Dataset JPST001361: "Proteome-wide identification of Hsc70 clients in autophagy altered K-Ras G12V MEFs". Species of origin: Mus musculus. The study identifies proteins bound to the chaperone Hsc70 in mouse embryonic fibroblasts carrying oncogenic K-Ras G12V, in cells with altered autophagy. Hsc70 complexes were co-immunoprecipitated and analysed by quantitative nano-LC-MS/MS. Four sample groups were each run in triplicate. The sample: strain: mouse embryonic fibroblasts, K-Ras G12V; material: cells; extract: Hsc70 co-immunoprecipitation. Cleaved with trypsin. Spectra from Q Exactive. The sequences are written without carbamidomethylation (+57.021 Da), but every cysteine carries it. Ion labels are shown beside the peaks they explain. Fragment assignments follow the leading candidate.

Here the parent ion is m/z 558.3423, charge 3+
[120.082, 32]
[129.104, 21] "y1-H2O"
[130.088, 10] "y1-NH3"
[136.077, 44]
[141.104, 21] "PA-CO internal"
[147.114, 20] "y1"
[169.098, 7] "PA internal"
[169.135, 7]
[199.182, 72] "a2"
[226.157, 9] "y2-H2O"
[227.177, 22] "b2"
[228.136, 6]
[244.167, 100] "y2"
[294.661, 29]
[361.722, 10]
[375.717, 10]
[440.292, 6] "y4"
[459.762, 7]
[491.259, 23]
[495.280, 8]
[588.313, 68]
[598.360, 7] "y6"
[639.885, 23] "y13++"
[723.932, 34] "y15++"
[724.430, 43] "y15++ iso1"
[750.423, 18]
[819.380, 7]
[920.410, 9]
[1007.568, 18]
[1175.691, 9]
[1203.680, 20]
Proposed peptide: LIPAPRGTGIVSAPVPK (high, 90%)
PTMs: none | Formula: C77H133N21O20 | Precursor error: +0.9 ppm | Intensity explained: 55% | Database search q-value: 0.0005 | Species: Mus musculus | Observed mass: 1672.005 Da | Stretches of unproven order: P3-A4, P5-V11, S12-A13, P14-V15